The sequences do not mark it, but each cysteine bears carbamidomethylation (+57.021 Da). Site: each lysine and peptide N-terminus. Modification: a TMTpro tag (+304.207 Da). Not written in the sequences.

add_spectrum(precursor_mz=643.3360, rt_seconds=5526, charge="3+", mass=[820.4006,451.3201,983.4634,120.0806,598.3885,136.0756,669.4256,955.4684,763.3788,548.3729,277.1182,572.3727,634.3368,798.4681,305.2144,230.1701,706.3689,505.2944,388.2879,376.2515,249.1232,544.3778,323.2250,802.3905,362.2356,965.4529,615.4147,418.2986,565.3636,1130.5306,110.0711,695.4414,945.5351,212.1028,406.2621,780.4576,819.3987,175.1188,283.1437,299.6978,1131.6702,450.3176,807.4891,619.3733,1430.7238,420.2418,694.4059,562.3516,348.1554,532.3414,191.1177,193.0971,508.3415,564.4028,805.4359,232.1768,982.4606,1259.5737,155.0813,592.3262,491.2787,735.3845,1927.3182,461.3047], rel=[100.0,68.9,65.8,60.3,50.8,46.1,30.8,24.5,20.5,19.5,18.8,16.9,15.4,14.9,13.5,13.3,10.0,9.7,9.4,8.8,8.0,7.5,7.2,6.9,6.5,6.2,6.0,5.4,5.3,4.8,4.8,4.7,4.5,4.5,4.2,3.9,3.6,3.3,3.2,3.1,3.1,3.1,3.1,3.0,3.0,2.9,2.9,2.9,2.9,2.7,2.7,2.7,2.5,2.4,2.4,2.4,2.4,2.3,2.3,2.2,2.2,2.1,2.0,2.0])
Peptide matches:
- AEEEGYFEAFK (confidence 99%)
Share of listed intensity explained: 76%
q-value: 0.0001
Residues whose order the peaks leave open: none
Peak labels:
  120.08 Imm-F
  136.08 Imm-Y
  249.12 internal FE-CO
  277.12 internal FE
  299.70 y2++
  305.21 tag ion
  348.16 internal FEA
  376.25 b1
  451.32 y1
  505.29 b2
  598.39 y2
  634.34 b3
  669.43 y3
  735.38 a4
  763.38 b4
  780.46 y4-H2O
  798.47 y4
  802.39 b5-H2O
  820.40 b5
  945.54 y5
  955.47 a6
  965.45 b6-H2O
  983.46 b6
  1130.53 b7
  1259.57 b8

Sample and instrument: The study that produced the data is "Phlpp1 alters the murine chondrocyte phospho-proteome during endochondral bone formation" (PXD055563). The analysed material came from Mus musculus. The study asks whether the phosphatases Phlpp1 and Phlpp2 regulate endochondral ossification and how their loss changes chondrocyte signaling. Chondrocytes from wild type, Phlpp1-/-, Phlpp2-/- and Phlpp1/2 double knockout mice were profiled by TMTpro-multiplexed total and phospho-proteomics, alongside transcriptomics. Recorded for this sample: material: chondrocytes; extract: total protein (unenriched); fraction: 07. The peptides result from digestion with trypsin. Acquisition instrument: Orbitrap Fusion Lumos.